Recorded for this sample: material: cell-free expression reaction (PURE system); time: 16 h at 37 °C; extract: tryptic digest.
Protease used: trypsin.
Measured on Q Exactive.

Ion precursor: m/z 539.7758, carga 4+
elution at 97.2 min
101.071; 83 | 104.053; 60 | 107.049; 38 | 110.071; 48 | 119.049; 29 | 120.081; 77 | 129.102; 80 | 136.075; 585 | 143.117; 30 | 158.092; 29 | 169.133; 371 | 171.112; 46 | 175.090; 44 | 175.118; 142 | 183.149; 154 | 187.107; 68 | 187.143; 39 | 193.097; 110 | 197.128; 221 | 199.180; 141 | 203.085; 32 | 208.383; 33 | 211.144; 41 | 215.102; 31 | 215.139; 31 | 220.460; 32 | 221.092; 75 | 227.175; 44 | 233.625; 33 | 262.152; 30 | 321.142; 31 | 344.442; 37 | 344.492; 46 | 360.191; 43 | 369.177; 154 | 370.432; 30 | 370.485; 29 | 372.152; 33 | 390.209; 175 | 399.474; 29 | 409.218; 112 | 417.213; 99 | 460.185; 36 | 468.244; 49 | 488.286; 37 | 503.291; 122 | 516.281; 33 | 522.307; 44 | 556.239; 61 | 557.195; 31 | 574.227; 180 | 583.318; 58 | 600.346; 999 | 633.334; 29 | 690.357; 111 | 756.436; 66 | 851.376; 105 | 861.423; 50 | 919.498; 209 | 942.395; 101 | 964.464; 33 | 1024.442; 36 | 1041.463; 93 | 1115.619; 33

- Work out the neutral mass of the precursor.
  Applying (m/z − 1.00728) × 4 yields 2155.074 Da.

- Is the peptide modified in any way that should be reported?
  Nope.

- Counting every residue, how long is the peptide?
  A total of 20 residues.

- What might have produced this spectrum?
  MAQENPGVDVPVYGVPINTR - high, 99%

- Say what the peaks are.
  175.12 y1+
390.21 y3+
503.29 y4+
600.35 y5+
756.44 y7+
919.50 y8+
1115.62 y10+
203.09 b2+
460.19 b4+
574.23 b5+
942.40 b9+
1041.46 b10+
158.09 y1-NH3+
583.32 y5-NH3+
557.20 b5-NH3+
1024.44 b10-NH3+
175.09 a2+
169.13 int(VP-CO)
183.15 int(PI-CO)
187.11 int(VD-CO)
193.10 int(YG-CO)
197.13 int(VP)
211.14 int(PI)
215.10 int(VD)
221.09 int(YG)
360.19 int(PVY)
369.18 int(PGVD)
372.15 int(QEN)
417.21 int(PVYG)
468.24 int(PGVDV)
516.28 int(PVYGV)
101.07 Q immonium
104.05 M immonium
136.08 Y immonium